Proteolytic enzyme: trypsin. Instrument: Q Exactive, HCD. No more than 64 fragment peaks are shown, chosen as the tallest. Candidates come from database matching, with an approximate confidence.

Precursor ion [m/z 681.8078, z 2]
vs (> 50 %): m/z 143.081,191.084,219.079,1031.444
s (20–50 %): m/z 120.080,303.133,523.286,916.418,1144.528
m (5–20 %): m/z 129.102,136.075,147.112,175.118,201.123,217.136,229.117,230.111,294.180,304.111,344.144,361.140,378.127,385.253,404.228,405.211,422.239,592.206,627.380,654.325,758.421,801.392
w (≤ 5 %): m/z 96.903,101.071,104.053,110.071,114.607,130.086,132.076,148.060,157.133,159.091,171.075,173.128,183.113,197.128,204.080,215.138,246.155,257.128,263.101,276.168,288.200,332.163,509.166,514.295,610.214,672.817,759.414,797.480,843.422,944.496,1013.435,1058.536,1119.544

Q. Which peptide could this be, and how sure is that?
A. SMIDDFMTQFK (prob. 99%)

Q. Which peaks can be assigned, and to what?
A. 191.084 a2, 219.079 b2, 1031.444 y8, 120.080 immonium F, 1144.528 y9, 523.286 y4, 916.418 y7, 801.392 y6, 654.325 y5, 294.180 y2, 201.123 ID-CO internal, 229.117 ID internal, 405.211 y3-NH3, 422.239 y3, 147.112 y1, 129.102 y1-H2O, 378.127 DDF internal, 344.144 IDD internal, 404.228 y3-H2O, 230.111 TQ internal, 263.101 DF internal, 130.086 y1-NH3, 332.163 b3, 104.053 immonium M, 509.166 DDFM internal, 101.071 immonium Q, 1013.435 y8-H2O, 276.168 y2-H2O

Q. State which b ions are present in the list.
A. b2 and b3.

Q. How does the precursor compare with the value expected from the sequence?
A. With a calculated m/z of 681.8071, the error comes to +1.1 ppm.

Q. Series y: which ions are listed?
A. y1, y2, y3, y4, y5, y6, y7, y8 and y9.

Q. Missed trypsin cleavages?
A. No, none.